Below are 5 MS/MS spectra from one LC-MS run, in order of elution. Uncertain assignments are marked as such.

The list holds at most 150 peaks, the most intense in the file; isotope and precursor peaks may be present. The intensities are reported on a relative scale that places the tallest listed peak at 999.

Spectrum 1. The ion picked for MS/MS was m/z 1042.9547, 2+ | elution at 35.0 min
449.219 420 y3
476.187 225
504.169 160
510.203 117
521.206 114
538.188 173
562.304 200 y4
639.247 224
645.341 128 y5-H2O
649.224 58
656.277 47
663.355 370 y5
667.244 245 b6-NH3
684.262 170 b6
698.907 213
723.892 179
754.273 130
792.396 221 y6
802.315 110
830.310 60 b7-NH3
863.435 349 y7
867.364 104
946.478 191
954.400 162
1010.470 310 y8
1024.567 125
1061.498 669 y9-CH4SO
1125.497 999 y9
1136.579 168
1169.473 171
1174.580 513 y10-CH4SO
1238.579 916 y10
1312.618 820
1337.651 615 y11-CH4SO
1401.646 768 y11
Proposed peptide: YYGGNEYIDM[Oxidation]AETLC[Propionamide]QK [favoured, 75%]

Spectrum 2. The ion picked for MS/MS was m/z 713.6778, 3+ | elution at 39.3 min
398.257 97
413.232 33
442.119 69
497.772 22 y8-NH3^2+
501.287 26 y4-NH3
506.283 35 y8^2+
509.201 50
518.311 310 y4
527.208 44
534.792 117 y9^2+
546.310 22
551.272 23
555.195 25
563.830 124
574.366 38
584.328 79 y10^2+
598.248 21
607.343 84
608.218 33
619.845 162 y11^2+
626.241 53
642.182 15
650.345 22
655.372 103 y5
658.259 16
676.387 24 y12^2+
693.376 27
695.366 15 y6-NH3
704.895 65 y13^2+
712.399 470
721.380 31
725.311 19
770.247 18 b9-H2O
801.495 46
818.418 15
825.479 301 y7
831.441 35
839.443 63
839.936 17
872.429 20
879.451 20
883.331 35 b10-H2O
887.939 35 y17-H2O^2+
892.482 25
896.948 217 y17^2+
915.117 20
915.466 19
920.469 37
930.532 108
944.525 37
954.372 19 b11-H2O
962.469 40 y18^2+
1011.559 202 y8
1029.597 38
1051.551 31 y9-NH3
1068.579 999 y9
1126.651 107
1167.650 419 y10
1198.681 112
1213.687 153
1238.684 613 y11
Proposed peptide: AGSMDN[Ammonia-loss]GDGIAVGWLGHPVFR [favoured, 70%]

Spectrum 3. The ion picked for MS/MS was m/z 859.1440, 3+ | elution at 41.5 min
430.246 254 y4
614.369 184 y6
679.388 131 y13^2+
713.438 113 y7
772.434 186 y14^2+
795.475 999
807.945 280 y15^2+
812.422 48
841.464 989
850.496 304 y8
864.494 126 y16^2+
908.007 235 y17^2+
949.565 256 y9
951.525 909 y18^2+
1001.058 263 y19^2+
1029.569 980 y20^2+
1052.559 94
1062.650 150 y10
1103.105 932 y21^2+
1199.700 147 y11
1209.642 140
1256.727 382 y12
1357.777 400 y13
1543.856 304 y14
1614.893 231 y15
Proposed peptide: LSGLFGVSSLAWTGHLVHVAIPASR [secure, 99%]
Modified residues: none

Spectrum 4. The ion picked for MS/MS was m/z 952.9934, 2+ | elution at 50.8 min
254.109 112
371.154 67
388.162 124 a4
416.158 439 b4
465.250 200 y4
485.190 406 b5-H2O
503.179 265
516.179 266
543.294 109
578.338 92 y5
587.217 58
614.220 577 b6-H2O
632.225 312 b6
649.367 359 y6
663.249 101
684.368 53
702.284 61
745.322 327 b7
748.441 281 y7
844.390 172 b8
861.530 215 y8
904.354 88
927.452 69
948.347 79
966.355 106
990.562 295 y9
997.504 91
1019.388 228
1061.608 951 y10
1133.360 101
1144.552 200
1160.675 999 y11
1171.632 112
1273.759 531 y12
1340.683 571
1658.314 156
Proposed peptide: FD[Dehydrated]GNSELVAELVALNGFK [favoured, 80%]

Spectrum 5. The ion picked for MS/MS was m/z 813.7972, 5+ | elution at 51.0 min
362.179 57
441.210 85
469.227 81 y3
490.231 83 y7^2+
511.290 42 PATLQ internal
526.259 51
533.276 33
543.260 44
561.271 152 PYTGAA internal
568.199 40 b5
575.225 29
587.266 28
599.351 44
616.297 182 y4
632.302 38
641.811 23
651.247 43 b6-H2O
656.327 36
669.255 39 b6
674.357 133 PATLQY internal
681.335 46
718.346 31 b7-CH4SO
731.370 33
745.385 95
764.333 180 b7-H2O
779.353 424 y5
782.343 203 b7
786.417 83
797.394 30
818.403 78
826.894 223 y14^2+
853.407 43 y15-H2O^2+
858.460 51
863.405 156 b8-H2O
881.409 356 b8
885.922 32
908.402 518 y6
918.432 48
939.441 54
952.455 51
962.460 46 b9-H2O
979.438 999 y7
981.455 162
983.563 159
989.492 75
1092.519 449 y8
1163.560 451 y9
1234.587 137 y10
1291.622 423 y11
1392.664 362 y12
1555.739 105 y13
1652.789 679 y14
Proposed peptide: GAM[Oxidation]EYTIVVAETADSPATLQYLAPYTGAALAEYFMYR via the M+1 peak [probable, 90%]
Modified residues: oxidation on M3

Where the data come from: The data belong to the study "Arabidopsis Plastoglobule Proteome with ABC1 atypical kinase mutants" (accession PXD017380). Material from Arabidopsis thaliana was analysed. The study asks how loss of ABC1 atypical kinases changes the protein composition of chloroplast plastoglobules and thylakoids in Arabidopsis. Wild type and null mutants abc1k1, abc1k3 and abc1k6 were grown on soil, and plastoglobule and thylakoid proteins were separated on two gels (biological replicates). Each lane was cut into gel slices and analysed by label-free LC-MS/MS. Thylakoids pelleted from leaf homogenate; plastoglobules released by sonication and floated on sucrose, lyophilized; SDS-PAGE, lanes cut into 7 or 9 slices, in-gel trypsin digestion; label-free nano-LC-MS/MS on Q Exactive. Sample conditions: strain: Col-0; time: 2.5 weeks growth; medium: soil, 16 hour photoperiod. Proteins were subjected to digestion with trypsin. The mass spectrometer was Q Exactive.